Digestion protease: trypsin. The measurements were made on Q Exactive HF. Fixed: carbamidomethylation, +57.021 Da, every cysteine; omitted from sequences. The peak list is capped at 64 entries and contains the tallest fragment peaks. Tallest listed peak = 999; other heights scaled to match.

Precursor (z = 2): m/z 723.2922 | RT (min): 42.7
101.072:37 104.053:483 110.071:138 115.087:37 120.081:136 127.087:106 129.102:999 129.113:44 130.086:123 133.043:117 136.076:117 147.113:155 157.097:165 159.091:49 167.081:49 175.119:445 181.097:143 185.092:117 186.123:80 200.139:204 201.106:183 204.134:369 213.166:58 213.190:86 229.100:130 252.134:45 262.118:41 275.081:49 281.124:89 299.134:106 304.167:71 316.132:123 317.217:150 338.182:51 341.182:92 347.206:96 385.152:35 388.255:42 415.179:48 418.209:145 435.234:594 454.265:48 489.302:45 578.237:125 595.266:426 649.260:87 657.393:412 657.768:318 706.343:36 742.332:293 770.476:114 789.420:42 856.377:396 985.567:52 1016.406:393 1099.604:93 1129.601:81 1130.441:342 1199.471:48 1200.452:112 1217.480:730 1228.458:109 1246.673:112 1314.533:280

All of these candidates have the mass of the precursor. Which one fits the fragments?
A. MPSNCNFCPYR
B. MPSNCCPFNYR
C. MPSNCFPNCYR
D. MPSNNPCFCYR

(A)

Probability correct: 99%
Peak identities: imm M at 104.053, imm F at 120.081, imm R at 129.113, imm C(cam) at 133.043, imm Y at 136.076, internal PS-CO at 157.097, internal PS-H2O at 167.081, y1 at 175.119, internal PS at 185.092, a2 at 201.106, b2 at 229.100, internal NF at 262.118, internal NC at 275.081, internal PSN-H2O at 281.124, internal PSN at 299.134, b3 at 316.132, y2 at 338.182, y3-NH3 at 418.209, y3 at 435.234, y4-NH3 at 578.237, y4 at 595.266, y10-NH3 2+ at 649.260, y10 2+ at 657.768, y5 at 742.332, y6 at 856.377, y7 at 1016.406, y8 at 1130.441, y9-H2O at 1199.471, y9-NH3 at 1200.452, y9 at 1217.480, y10 at 1314.533